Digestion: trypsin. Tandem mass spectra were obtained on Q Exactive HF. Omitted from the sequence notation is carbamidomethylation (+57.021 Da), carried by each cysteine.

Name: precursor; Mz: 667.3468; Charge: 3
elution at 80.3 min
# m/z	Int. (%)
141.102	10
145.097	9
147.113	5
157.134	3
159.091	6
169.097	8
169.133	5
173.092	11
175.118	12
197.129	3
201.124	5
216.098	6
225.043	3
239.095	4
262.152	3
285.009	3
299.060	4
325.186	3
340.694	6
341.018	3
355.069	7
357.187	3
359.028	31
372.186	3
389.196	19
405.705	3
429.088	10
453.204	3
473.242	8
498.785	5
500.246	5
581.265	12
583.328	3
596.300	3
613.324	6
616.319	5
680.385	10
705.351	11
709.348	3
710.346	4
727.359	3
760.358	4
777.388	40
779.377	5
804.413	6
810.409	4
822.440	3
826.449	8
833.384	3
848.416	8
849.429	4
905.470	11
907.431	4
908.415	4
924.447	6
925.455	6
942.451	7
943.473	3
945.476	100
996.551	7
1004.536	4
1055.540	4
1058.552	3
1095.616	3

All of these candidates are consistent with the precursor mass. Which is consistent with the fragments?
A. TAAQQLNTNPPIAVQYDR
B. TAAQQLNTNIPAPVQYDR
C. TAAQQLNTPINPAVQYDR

Candidate B: TAAQQLNTNIPAPVQYDR.

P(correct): 0.99
Ions assigned:
141.102 internal PA-CO
145.097 a2
169.097 internal PA
169.133 internal PV-CO
173.092 b2
175.118 y1
197.129 internal PV
216.098 internal NT
325.186 internal NIP
372.186 b4
389.196 y6++
453.204 y3
473.242 y8++
500.246 b5
581.265 y4
596.300 b6-NH3
613.324 b6
709.348 b7-H2O
710.346 b7-NH3
727.359 b7
760.358 y6-NH3
777.388 y6
810.409 b8-H2O
848.416 y7
905.470 y16-H2O++
924.447 b9-H2O
925.455 b9-NH3
942.451 b9
945.476 y8
1055.540 b10
1058.552 y9